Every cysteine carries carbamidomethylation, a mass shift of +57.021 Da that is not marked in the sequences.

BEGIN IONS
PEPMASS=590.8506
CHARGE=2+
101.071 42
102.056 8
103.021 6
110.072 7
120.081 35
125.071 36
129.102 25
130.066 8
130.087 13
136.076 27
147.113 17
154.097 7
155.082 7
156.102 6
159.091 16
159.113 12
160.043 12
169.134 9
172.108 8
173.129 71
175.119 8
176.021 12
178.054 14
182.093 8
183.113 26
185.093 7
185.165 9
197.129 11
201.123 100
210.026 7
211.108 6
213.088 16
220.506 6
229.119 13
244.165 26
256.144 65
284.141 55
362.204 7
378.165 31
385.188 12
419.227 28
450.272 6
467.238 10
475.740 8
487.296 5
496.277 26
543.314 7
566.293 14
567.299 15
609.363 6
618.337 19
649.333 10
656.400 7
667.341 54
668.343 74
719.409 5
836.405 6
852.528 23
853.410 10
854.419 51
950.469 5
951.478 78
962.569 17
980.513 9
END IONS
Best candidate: TVQPVLADIPK
Reliability: 99%
Not ruled out: none in contention
PTMs: none | Elemental formula: C54H93N13O16 | Precursor mass error: +0.3 ppm | Bond coverage: 6 of 10 | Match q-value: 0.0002 | Neutral mass: 1179.687 Da
Peak identities: imm(Q) = 101.071, y1-H2O = 129.102, y1-NH3 = 130.087, y1 = 147.113, a2 = 173.129, b2-H2O = 183.113, b2 = 201.123, y2 = 244.165, PVLAD internal = 496.277, y5 = 543.314, PVLADI internal = 609.363, y6 = 656.400, y8 = 852.528, y9-H2O = 962.569

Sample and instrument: Protease for the digest: trypsin. Mass spectrometer used: Orbitrap Fusion. Fragment m/z values are singly charged equivalents where a charge could be assigned, and as recorded otherwise.